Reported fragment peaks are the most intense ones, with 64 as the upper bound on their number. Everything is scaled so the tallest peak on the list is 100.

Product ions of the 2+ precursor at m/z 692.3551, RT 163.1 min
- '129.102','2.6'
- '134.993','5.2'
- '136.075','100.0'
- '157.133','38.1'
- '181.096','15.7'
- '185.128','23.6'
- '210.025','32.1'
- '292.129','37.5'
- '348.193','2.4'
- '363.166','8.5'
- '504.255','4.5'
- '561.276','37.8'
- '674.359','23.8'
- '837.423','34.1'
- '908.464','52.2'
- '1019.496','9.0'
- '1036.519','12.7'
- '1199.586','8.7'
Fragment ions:
504.26 → y4
561.28 → y5 +G
674.36 → y6 +L
837.42 → y7 +Y
908.46 → y8 +A
1036.52 → y9 +Q
1199.59 → y10 +Y
185.13 → b2 +AL
348.19 → b3 +Y
129.10 → y1-H2O
1019.50 → y9-NH3
157.13 → a2
292.13 → internal YQ
363.17 → internal YQA
136.08 → immonium Y
Proposed sequence: ALYQAYLGGNWK
Confidence: 99%
Formula: C66H94N16O17
Precursor mass error: -1.9 ppm
Matched intensity: 88%
Bond coverage: 7 of 11
Species: Pseudomonas putida
Order taken from the database: A1-L2, G9-K12

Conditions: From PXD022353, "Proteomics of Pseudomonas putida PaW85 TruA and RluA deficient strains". Sample: Pseudomonas putida KT2440. Experimental condition: strain: PaW85 (KT2440 isogenic); material: whole cells; genotype: rluA deletion; medium: M9 glucose + casamino acids; time: mid-log phase. Protein cleavage by trypsin. Acquisition instrument: LTQ Orbitrap XL.